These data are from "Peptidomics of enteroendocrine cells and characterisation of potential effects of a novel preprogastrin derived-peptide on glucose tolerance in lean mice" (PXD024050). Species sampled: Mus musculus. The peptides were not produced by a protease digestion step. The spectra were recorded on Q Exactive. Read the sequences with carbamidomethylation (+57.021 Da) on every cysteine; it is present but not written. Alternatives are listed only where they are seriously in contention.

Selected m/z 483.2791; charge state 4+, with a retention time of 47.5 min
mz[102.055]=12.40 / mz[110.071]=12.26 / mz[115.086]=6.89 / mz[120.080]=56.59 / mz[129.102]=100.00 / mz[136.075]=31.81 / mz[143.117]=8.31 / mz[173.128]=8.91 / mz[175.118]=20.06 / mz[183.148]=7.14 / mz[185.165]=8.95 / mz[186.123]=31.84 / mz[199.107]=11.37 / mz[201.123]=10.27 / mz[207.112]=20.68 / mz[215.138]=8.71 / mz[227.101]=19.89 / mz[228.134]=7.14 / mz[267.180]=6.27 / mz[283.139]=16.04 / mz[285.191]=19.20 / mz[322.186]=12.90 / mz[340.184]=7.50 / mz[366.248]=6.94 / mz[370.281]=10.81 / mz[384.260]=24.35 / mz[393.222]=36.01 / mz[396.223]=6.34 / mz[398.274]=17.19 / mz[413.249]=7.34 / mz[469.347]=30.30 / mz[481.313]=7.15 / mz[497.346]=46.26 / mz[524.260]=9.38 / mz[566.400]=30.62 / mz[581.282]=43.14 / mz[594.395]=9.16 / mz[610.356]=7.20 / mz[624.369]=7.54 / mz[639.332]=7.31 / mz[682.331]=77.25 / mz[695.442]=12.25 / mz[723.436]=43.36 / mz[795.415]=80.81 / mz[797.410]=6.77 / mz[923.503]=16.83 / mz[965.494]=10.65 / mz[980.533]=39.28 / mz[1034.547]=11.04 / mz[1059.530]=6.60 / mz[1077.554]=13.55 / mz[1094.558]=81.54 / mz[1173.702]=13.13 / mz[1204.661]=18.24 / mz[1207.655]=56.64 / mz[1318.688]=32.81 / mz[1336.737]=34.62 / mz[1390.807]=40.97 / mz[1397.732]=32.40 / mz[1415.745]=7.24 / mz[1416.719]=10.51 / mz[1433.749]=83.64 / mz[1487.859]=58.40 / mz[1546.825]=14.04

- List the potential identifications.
  VGKVIPELNGKLTGMAFR (almost certain, 99%)

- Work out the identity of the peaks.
  102.055 imm(E), 120.080 imm(F), 129.102 a2, 175.118 y1, 186.123 GK internal, 199.107 PE-CO internal, 215.138 LT internal, 227.101 PE internal, 228.134 LN internal, 267.180 b3-H2O, 285.191 b3, 322.186 y2, 340.184 IPE internal, 366.248 b4-H2O, 384.260 b4, 393.222 y3, 398.274 GKVI internal, 413.249 LNGK internal, 469.347 a5, 497.346 b5, 524.260 y4, 566.400 a6, 581.282 y5, 594.395 b6, 682.331 y6, 695.442 a7, 723.436 b7, 795.415 y7, 923.503 y8, 980.533 y9, 1077.554 y10-NH3, 1207.655 y11, 1318.688 y12-H2O, 1415.745 y13-H2O, 1416.719 y13-NH3, 1433.749 y13, 1546.825 y14